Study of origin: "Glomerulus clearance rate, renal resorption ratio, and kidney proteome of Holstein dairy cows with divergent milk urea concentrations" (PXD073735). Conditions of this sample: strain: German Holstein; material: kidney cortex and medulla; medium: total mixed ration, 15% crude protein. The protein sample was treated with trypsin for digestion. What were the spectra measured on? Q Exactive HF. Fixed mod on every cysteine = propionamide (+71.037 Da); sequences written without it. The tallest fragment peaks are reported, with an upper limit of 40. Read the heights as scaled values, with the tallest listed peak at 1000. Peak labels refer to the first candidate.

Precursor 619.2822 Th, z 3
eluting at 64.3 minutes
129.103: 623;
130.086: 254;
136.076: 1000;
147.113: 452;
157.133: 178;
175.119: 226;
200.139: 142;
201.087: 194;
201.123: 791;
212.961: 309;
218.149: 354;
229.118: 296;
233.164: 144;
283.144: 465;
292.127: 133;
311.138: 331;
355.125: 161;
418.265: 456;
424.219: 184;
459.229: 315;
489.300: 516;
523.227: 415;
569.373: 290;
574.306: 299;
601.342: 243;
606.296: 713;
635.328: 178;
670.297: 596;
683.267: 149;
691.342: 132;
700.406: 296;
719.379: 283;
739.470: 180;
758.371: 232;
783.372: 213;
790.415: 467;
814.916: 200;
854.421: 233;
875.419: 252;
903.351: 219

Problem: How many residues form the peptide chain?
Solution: 15 residues.

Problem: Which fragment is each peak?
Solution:
y1 +R	175.119
y4 +NSM(ox)	523.227
y5 +F	670.297
y6 +L	783.372
y7 +A	854.421
b2 +FY	311.138
b5 +EDQ	683.267
b7 +YG	903.351
y4-CH4SO	459.229
y5-CH4SO	606.296
y6-CH4SO	719.379
y7-CH4SO	790.415
a2	283.144
immonium Y	136.076

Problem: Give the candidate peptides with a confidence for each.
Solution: FYEDQYGVALFNSM(ox)R (0.99)